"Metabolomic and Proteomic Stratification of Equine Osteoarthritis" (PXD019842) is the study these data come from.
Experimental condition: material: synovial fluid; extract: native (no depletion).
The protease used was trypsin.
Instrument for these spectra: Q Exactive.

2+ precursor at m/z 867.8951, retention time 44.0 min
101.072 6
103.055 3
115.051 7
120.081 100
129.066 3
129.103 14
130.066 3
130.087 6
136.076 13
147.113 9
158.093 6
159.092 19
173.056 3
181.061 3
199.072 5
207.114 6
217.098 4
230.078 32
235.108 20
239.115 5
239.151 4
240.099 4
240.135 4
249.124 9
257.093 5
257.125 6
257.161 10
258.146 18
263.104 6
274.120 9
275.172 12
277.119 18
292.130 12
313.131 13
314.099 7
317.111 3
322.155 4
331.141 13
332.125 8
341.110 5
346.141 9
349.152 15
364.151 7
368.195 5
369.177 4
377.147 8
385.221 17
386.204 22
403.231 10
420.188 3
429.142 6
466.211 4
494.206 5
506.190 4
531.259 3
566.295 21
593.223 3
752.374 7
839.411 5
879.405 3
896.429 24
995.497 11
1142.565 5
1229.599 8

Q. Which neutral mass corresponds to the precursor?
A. M = (m/z − 1.00728) × 2 = 1733.776 Da.

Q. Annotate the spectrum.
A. 147.113: y1; 275.172: y2; 403.231: y3; 566.295: y4; 752.374: y5; 839.411: y6; 896.429: y7; 995.497: y8; 1142.565: y9; 1229.599: y10; 115.051: b2; 230.078: b3; 377.147: b4; 506.190: b5; 593.223: b6; 129.103: y1-H2O; 130.087: y1-NH3; 257.161: y2-H2O; 258.146: y2-NH3; 385.221: y3-H2O; 386.204: y3-NH3; 879.405: y7-NH3; 349.152: a4; 173.056: int(GD); 207.114: int(SF-CO); 217.098: int(SF-H2O); 235.108: int(SF); 249.124: int(FE-CO); 257.125: int(QQ); 263.104: int(DF); 274.120: int(SW); 277.119: int(FE); 292.130: int(YQ); 313.131: int(GSW-H2O); 331.141: int(GSW); 346.141: int(FES-H2O); 364.151: int(FES); 420.188: int(YQQ); 494.206: int(GSWY); 101.072: imm(Q); 120.081: imm(F); 136.076: imm(Y); 159.092: imm(W)

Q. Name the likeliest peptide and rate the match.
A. GGDFESFVGSWYQQK (0.99)

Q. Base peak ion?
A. What appears at m/z 120.081 is imm(F), namely the immonium ion of phenylalanine.

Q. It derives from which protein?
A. Immmunoglobulin lambda light chain variable region (IGL, A0A0A1E993), residues 43 to 57.

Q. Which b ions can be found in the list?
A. b2, b3, b4, b5 and b6.

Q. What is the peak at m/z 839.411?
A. m/z: 839.411 | Ion: y6 | Description: the last 6 residues (SWYQQK), charge 1+